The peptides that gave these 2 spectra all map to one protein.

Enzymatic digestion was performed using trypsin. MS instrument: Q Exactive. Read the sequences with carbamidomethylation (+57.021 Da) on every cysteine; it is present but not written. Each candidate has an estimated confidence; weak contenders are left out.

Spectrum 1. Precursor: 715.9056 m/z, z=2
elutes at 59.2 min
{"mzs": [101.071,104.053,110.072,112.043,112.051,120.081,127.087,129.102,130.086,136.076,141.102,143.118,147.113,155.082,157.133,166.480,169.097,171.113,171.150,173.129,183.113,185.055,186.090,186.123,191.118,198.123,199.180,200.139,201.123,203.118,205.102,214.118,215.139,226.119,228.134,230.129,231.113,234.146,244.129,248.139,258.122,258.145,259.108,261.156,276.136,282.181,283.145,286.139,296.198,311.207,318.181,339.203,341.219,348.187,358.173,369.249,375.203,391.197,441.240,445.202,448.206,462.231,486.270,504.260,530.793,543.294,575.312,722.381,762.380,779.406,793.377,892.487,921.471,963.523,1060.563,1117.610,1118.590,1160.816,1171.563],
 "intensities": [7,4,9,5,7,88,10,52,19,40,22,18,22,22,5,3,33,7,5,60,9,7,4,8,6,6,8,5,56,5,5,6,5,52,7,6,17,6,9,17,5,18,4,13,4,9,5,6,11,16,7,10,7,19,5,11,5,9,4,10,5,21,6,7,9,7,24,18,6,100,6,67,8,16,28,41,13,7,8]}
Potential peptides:
1. ISIGPALGFLNSNK 0.99
Ion assignments: 120.08 [F immonium], 127.09 [int. GP-CO], 129.10 [y1-H2O], 130.09 [y1-NH3], 141.10 [int. PA-CO], 143.12 [int. IG-CO], 147.11 [y1], 155.08 [int. GP], 169.10 [int. PA], 171.11 [int. IG], 173.13 [a2], 183.11 [b2-H2O], 200.14 [int. LN-CO], 201.12 [b2], 226.12 [int. GPA], 228.13 [int. LN], 244.13 [y2-NH3], 258.15 [int. SIG], 261.16 [y2], 282.18 [int. PAL], 296.20 [b3-H2O], 318.18 [int. LGF], 339.20 [int. IGPA], 348.19 [y3], 375.20 [int. FLN], 445.20 [y4-NH3], 462.23 [y4], 486.27 [int. PALGF], 530.79 [y10(2+)], 575.31 [y5], 722.38 [y6], 762.38 [y7-NH3], 779.41 [y7], 892.49 [y8], 963.52 [y9], 1060.56 [y10], 1117.61 [y11]

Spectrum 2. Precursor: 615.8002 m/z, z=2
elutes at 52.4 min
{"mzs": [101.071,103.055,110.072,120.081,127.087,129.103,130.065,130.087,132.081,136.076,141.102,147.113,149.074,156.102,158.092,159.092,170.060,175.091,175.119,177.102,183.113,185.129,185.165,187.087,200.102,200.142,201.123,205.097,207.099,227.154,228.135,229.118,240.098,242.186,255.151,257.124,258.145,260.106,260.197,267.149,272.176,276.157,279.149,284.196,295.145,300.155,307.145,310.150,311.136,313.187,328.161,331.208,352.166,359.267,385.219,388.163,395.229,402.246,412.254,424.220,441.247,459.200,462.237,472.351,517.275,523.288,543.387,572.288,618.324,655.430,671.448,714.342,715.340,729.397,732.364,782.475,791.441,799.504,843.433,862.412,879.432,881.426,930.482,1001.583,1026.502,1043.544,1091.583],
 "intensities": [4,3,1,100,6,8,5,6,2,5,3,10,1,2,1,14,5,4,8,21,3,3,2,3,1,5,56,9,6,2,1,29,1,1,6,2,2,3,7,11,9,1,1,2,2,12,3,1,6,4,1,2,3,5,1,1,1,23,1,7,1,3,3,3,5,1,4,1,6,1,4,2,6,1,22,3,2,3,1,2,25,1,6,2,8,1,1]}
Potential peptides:
1. GFFFNTDAGVR 0.99
Ion assignments: 120.08 [F immonium], 158.09 [y1-NH3], 175.12 [y1], 177.10 [a2], 187.09 [b2-H2O], 205.10 [b2], 228.14 [int. AGV], 267.15 [int. FF-CO], 295.15 [int. FF], 331.21 [y3], 352.17 [b3], 385.22 [y4-NH3], 402.25 [y4], 517.28 [y5], 618.32 [y6], 715.34 [y7-NH3], 732.36 [y7], 862.41 [y8-NH3], 879.43 [y8], 1026.50 [y9]

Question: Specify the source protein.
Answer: Uncharacterized protein (TPE_1098, S6A8C6, Treponema pedis).

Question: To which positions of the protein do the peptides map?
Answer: ISIGPALGFLNSNK (91-104), GFFFNTDAGVR (271-281).

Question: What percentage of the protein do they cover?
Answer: They cover 9% of the protein, 25 of its 286 residues.